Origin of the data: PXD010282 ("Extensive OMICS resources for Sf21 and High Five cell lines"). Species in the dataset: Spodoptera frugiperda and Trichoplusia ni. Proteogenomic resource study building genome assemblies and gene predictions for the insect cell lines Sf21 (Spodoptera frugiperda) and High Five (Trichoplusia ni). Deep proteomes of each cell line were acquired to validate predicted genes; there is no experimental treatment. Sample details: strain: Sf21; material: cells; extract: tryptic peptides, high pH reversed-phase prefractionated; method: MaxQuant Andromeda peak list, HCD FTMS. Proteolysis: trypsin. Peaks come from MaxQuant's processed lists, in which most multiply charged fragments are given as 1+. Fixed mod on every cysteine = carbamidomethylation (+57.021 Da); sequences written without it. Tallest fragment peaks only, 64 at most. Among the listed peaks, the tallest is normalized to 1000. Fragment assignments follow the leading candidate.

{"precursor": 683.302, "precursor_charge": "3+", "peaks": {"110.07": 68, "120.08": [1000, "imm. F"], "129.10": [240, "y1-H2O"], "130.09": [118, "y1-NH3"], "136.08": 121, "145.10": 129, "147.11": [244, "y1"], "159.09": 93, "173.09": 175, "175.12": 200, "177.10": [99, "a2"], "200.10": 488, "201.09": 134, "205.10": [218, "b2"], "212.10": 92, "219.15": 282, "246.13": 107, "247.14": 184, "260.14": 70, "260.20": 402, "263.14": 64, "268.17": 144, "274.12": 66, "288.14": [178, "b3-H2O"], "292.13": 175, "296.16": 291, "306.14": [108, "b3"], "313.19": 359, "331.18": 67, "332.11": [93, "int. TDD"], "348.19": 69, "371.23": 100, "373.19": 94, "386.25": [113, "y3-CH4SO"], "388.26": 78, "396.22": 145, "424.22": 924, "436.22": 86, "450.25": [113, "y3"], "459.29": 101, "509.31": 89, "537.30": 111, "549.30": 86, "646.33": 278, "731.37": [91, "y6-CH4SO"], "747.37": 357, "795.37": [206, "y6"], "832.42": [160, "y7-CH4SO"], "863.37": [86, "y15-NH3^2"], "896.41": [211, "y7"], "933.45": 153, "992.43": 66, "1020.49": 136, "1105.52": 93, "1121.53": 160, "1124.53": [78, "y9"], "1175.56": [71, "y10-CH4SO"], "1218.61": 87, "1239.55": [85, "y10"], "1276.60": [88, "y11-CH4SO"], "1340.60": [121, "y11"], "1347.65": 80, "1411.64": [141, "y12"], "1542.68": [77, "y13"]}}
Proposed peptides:
* FGTAEMATDDLTTEDM(ox)RK, 99%
Mods: oxidation on M16 | Elemental formula: C83H134N22O34S2 | Calculated monoisotopic mass: 2046.8874 Da | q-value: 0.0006 | Species: Spodoptera frugiperda | Measured neutral mass: 2046.884 Da | Residues the ladder does not order: F1-G2, A4-E5, D10-L11, T13-D15, M16-R17